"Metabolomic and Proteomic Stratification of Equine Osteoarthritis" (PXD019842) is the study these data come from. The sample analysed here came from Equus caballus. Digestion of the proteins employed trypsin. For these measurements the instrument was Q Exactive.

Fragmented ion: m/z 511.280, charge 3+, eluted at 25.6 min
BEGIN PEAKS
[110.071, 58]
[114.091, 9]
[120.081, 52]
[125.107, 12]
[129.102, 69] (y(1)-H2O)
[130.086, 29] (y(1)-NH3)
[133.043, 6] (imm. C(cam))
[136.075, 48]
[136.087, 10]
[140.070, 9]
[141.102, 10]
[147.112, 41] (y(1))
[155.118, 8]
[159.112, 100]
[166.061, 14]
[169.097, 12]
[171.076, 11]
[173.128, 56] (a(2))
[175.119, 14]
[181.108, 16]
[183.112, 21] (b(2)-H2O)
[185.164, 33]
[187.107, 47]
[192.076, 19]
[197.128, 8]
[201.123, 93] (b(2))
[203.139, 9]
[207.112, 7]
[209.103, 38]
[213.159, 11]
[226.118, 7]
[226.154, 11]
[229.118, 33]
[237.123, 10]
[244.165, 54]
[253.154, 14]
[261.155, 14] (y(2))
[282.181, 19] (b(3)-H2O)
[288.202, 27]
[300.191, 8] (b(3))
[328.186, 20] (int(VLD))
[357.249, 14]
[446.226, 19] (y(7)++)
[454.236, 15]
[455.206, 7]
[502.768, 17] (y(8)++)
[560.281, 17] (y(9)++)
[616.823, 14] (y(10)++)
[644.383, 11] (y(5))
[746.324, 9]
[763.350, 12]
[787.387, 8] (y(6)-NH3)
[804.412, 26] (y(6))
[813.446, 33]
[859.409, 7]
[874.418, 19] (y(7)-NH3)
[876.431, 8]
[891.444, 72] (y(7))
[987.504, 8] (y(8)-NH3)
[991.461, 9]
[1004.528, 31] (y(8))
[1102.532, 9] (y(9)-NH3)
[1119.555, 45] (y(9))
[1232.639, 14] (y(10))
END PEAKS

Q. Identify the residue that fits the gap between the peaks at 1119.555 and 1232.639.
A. The gap comes to 113.084. The residue that fits is leucine or isoleucine (L/I), residue mass 113.084.

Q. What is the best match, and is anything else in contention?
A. LSVLDLSC[Carbamidomethyl]NRLNK
Probability: 99%
Other candidates: -

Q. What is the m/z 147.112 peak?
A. m/z 147.112 is y(1): the last residue (K), charge 1+.

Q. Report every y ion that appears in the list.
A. y1, y2, y5, y6, y7, y8, y9 and y10.

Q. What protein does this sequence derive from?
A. Monocyte differentiation antigen CD14 (CD14, Q9TTT3), residues 295 to 307.

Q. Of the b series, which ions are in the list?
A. b2 and b3.